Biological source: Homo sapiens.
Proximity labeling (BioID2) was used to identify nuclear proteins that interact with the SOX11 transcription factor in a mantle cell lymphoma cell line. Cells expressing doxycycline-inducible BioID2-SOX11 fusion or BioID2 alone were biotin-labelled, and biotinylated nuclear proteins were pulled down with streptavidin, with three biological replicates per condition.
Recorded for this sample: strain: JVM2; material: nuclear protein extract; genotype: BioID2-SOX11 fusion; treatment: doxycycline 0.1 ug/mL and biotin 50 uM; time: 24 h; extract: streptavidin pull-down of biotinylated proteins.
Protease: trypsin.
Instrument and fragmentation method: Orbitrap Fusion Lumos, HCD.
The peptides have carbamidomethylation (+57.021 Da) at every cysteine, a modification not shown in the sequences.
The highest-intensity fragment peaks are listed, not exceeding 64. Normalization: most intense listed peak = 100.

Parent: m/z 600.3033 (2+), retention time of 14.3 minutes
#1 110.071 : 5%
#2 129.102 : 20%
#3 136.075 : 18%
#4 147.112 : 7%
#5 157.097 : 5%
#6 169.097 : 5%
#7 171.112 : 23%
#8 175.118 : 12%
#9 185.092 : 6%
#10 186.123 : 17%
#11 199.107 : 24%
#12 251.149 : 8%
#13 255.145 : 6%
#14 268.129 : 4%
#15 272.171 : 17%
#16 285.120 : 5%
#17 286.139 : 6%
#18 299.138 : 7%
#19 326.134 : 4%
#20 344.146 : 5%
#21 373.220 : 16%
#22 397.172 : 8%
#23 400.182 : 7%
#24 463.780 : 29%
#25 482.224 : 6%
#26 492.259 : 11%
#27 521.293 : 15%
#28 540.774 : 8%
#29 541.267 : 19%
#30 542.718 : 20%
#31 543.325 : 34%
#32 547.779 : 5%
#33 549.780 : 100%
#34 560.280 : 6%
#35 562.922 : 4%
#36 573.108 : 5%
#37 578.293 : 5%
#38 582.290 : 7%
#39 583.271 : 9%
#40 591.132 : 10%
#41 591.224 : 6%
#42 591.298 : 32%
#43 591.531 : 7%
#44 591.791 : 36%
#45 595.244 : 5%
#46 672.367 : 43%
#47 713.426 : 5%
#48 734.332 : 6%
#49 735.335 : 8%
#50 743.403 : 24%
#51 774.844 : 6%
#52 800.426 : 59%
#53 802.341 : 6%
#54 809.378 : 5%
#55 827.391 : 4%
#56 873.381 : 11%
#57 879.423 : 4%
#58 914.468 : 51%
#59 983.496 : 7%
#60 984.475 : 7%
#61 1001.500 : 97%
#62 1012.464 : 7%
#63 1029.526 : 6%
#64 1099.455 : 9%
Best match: TPSNGAEGLTPR
Assignment confidence: 99%
Other contenders: none
Modifications: none | Molecular formula: C49H82N16O19 | Intensity explained: 67% | Backbone bonds with an ion: 10 of 11 | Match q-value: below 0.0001 | Protein: Cell division cycle 5-like protein (CDC5L, Q99459) | Taxon: Homo sapiens | Stretches of unproven order: G8-L9
Peak annotations: int. PS-CO 157.097, a2 171.112, y1 175.118, int. PS 185.092, b2 199.107, y2-NH3 255.145, b3-H2O 268.129, y2 272.171, b3 286.139, y3 373.220, b4 400.182, y11-H2O(2+) 540.774, y11-NH3(2+) 541.267, y5 543.325, y11(2+) 549.780, parent-H2O(2+) 591.298, parent-NH3(2+) 591.791, y6 672.367, y7 743.403, y8 800.426, b9-H2O 809.378, b9 827.391, y9 914.468, y10-H2O 983.496, y10-NH3 984.475, y10 1001.500